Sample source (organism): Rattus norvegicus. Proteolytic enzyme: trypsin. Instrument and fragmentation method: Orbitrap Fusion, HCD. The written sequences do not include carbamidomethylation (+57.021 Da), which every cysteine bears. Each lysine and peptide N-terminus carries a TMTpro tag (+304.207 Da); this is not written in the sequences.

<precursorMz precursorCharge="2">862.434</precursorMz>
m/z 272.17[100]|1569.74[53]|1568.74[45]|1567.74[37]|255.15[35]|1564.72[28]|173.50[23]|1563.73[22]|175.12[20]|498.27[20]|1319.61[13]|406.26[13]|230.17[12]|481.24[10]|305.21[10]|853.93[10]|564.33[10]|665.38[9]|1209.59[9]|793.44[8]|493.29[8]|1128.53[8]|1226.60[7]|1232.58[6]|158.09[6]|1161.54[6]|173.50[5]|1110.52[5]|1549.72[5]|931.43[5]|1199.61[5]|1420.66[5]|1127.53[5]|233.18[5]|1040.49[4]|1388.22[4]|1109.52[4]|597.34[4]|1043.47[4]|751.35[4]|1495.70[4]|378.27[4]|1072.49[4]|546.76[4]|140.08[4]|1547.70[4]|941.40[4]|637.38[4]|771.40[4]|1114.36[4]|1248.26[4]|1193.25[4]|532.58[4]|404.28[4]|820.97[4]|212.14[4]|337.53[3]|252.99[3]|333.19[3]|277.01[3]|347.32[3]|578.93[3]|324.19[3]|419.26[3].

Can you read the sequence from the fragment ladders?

The precursor at m/z 862.434, charge 2+, has a neutral mass of 1722.853 Da.

y series (read from the C-terminus; start 19.018, water plus a proton):
y1 175.12: +156.10 = R
y2 272.17: +97.05 = P
y4 498.27: +226.10 = a mass that would fit E + P
y5 597.34: +99.07 = V
y7 771.40: +174.06 = a mass that would fit S + S
y8 931.43: +160.03 = C(+57.02)
From the end of the y ladder to the whole peptide (MH+): 792.43 = a stretch of undetermined residues

b ladder (N-terminus first), start = proton (1.007):
b1 406.26: +405.25 = T with the terminal +304.21
b2 493.29: +87.03 = S
b3 564.33: +71.04 = A
b4 665.38: +101.05 = T
b5 793.44: +128.06 = Q
b7 1040.49: +247.05 = a mass that would fit C(+57.02) + S
b8 1127.53: +87.04 = S
b9 1226.60: +99.07 = V

b 1040.49 plus y 771.40 differs from the neutral mass plus two protons by 87.02 = S

Sequence with mass gaps: TSATQCSSV[226.10 Da]PR.

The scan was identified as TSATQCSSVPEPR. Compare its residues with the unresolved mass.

PE weighs 226.095, for the gap of 226.10.
The peptide's calculated mass is 1722.853 Da.

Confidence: 0.99
Ions assigned:
272.17,y2
255.15,y2-NH3
175.12,y1
498.27,y4
406.26,b1
481.24,y4-NH3
305.21,cleaved tag
853.93,precursor-NH3 2+
564.33,b3
665.38,b4
793.44,b5
493.29,b2
1226.60,b9
158.09,y1-NH3
1110.52,b8-H2O isotope
931.43,y8
1127.53,b8
1040.49,b7
1109.52,b8-H2O
597.34,y5
378.27,a1
637.38,a4
771.40,y7